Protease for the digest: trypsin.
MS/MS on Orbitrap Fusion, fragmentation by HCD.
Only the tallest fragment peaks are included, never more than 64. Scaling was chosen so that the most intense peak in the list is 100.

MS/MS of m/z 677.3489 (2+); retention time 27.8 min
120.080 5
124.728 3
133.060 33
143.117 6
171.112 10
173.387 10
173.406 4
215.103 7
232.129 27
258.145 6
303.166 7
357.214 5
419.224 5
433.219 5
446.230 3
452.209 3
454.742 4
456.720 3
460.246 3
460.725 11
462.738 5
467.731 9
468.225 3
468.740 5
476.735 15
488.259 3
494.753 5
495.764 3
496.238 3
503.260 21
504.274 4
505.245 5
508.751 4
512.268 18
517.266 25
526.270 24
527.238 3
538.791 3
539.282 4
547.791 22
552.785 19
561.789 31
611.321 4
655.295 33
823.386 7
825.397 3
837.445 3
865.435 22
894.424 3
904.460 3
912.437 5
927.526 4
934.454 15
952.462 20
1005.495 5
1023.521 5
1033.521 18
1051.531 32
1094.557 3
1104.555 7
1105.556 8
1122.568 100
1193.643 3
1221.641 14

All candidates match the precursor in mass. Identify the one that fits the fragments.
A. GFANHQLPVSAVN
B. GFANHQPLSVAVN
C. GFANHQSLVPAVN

The answer is B. Counting the matched b and y ions gives 13 for A, 15 for B and 11 for C.

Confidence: 0.99
Marked peaks: y1 at 133.06, y2 at 232.13, y3 at 303.17, b5 at 527.24, b6 at 655.30, b8 at 865.44, b8++ at 433.22, b9 at 952.46, b9++ at 476.74, b10 at 1051.53, b10++ at 526.27, b11 at 1122.57, b11++ at 561.79, b12 at 1221.64, b12++ at 611.32, y2-NH3 at 215.10, b9-H2O at 934.45, b9-H2O++ at 467.73, b9-NH3++ at 468.23, b10-H2O at 1033.52, b10-H2O++ at 517.27, b11-H2O at 1104.56, b11-H2O++ at 552.79, a12 at 1193.64, internal-VA-CO at 143.12, internal-VA at 171.11, internal-SVA at 258.15, internal-SVAV at 357.21, F immonium at 120.08, b11-H2O 13C at 1105.56